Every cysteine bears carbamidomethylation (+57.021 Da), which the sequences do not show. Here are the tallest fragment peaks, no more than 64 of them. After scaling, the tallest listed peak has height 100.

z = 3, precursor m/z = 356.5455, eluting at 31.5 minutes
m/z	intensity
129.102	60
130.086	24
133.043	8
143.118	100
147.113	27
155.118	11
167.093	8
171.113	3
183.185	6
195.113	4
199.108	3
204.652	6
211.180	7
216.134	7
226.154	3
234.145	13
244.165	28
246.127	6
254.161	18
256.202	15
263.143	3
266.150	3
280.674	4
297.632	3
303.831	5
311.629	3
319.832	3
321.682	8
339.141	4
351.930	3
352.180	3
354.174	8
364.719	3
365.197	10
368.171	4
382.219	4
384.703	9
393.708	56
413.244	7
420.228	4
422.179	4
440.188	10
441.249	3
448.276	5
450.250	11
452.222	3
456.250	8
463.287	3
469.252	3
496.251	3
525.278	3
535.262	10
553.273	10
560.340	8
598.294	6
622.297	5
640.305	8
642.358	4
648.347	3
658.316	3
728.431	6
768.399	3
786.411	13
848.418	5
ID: RPQSEIIPK, 0.99
Molecular formula: C47H82N14O14; Intensity explained: 29%; Bond coverage: 6 of 8; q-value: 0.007; Residues the ladder does not order: R1-P2
Marked peaks:
129.102  y1-H2O
130.086  y1-NH3
147.113  y1
226.154  y2-H2O
244.165  y2
254.161  b2
365.197  b3-NH3
382.219  b3
452.222  b4-NH3
469.252  b4
598.294  b5

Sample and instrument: Digested with trypsin. Fragmentation was carried out by HCD, with Orbitrap Exploris 480 as the instrument.